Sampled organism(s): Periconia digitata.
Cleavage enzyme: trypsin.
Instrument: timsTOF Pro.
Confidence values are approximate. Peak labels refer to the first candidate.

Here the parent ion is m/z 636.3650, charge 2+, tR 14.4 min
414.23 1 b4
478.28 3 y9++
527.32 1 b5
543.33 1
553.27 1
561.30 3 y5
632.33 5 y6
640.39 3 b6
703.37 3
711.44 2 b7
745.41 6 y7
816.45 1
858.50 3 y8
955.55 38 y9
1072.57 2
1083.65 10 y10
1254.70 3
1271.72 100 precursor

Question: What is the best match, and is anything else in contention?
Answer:
  STKPIIAGSLER, 99%